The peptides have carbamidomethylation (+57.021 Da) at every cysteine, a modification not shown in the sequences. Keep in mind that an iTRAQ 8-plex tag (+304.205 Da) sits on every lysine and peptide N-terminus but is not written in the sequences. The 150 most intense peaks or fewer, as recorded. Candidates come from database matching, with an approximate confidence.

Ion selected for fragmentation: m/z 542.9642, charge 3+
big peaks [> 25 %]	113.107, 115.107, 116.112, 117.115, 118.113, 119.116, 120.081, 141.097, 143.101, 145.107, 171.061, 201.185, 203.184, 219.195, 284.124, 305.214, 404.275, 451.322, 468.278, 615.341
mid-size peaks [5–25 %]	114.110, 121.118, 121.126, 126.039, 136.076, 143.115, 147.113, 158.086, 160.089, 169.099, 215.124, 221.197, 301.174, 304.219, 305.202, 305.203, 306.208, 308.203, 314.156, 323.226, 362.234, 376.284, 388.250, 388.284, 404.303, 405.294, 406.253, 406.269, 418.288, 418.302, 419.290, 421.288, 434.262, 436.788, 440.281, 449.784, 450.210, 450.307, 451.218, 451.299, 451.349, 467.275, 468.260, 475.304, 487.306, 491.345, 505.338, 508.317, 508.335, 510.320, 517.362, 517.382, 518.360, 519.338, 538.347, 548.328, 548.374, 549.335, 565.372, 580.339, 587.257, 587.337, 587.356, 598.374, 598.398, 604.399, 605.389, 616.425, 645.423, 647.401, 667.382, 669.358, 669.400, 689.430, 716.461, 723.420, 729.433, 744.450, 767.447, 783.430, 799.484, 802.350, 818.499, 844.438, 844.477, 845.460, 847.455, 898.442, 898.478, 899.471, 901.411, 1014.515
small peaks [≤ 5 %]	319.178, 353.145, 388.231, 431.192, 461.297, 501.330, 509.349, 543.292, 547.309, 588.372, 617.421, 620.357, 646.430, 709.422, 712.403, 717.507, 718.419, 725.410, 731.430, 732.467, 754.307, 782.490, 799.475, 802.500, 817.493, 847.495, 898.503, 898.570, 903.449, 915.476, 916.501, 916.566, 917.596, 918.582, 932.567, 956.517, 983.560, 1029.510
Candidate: YFPADMFK, probability 0.99
Mods: only the fixed ones | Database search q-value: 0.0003 | Source protein: Aldo-keto reductase family 1 member C18 (Akr1c18, Q8K023) | Location: 305-312 | Organism: Mus musculus | Order not fixed by the main ion series: none
Assignments:
mz,ion
113.107,tag reporter
114.110,tag reporter
115.107,tag reporter
116.112,tag reporter
117.115,tag reporter
118.113,tag reporter
119.116,tag reporter
121.118,tag reporter
136.076,imm Y
284.124,internal PAD
305.214,whole tag
431.192,internal FPAD
440.281,a1
451.322,y1
468.278,b1
587.356,a2
598.398,y2
615.341,b2
712.403,b3
729.433,y3
783.430,b4
844.438,y4
898.478,b5
1029.510,b6

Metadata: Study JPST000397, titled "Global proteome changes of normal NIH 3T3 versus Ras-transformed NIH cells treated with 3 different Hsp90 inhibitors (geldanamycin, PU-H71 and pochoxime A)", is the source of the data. Sample species: Mus musculus. Recorded for this sample: material: cultured fibroblast cells; time: 24 h treatment; medium: DMEM with 10% fetal bovine serum; mixed in run: normal NIH-3T3 and Ras-transformed NIH-3T3 cells treated with vehicle (DMSO), geldanamycin, PU-H71 or pochoxime A. Proteolytic enzyme: trypsin. Instrument | TripleTOF 5600.